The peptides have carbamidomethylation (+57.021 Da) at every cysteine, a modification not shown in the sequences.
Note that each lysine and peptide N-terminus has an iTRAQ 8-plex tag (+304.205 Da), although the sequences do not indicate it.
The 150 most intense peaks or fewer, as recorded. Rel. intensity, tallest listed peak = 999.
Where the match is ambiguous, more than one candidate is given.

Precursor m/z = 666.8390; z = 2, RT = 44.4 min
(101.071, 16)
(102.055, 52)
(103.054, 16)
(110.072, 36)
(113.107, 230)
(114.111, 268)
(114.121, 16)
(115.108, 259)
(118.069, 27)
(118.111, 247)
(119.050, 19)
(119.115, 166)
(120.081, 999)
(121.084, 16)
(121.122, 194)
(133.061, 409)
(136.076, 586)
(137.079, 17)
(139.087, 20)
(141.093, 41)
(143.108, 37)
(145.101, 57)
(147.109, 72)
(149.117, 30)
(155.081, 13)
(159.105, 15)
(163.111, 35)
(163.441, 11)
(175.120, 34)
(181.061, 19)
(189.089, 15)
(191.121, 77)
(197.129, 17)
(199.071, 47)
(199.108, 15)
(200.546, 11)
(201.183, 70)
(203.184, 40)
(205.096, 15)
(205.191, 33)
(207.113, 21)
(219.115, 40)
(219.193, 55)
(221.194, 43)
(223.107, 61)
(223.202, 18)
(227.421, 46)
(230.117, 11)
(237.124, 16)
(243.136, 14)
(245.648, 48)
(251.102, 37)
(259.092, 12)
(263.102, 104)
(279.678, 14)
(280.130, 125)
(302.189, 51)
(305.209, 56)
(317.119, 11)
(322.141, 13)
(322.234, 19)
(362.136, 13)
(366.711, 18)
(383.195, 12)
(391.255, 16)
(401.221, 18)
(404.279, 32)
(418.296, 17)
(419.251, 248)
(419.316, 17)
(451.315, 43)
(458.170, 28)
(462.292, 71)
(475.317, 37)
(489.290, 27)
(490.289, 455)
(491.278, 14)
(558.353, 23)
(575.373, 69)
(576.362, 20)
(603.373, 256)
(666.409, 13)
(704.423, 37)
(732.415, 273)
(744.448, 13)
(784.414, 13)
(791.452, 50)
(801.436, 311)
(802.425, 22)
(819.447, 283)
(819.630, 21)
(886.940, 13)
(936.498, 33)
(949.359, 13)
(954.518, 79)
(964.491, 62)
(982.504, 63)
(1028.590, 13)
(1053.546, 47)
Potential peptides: {"NALESYAFN": 0.99}
Mods: only the fixed ones | Calculated monoisotopic mass: 1331.6664 Da | Share of listed intensity explained: 66% | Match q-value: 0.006 | Peptide ends: one end was not made by the enzyme | Order taken from the database: none
Identified fragments: {"133.061": "y1", "280.130": "y2", "419.251": "b1", "490.289": "b2", "603.373": "b3", "732.415": "b4", "819.447": "b5", "982.504": "b6", "1053.546": "b7", "263.102": "y2-NH3", "801.436": "b5-H2O", "802.425": "b5-NH3", "964.491": "b6-H2O", "391.255": "a1", "462.292": "a2", "575.373": "a3", "704.423": "a4", "791.452": "a5", "954.518": "a6", "223.107": "int. SY-CO", "251.102": "int. SY", "322.141": "int. SYA", "102.055": "E immonium", "136.076": "Y immonium", "305.209": "cleaved tag", "113.107": "reporter ion", "114.111": "reporter ion", "114.121": "reporter ion", "115.108": "reporter ion", "118.111": "reporter ion", "119.115": "reporter ion", "121.122": "reporter ion", "137.079": "Y immonium iso1"}

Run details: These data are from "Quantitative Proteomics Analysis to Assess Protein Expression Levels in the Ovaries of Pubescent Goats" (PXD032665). Sample source (organism): Capra hircus. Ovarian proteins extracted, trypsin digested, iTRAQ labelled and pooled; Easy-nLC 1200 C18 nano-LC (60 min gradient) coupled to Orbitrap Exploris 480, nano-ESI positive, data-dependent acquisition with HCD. Sample details: strain: Anhui white goat; material: ovary; itraq mix: prepubertal and pubertal ovaries. For digestion, trypsin was used.